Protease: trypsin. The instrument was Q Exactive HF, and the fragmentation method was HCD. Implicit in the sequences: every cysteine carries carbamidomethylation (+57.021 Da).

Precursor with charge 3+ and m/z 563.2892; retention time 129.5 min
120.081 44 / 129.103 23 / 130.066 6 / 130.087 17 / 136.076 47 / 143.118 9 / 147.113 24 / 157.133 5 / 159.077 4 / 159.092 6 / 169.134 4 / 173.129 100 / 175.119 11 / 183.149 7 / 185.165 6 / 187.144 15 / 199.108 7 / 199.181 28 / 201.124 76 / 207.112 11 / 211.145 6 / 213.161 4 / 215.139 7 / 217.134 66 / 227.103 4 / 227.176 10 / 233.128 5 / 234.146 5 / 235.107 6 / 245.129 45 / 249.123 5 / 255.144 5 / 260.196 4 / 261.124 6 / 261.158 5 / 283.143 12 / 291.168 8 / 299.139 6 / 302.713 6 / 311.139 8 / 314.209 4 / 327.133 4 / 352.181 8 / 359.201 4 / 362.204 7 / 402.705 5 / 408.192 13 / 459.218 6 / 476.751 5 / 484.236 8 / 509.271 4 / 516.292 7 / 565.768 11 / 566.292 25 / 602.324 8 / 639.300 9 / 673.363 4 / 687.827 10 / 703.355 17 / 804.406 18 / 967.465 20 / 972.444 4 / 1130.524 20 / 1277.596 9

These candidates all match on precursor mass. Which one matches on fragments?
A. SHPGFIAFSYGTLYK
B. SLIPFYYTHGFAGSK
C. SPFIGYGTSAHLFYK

SLIPFYYTHGFAGSK, option B. Matched b and y ions: 2 for A, 20 for B and 1 for C.

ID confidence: 99%
Explained peaks:
y1	147.11
y2	234.15
y3	291.17
y4	362.20
y5	509.27
y5++	255.14
y6	566.29
y7	703.36
y7++	352.18
y8	804.41
y8++	402.71
y9	967.47
y9++	484.24
y10	1130.52
y10++	565.77
y11	1277.60
y11++	639.30
y12++	687.83
b2	201.12
b3	314.21
y1-H2O	129.10
y1-NH3	130.09
a2	173.13
int IP-CO	183.15
int LI-CO	199.18
int IP	211.15
int PF-CO	217.13
int LI	227.18
int PF	245.13
int FY-CO	283.14
int YY-CO	299.14
int FY	311.14
int YY	327.13
int PFY	408.19
imm F	120.08
imm Y	136.08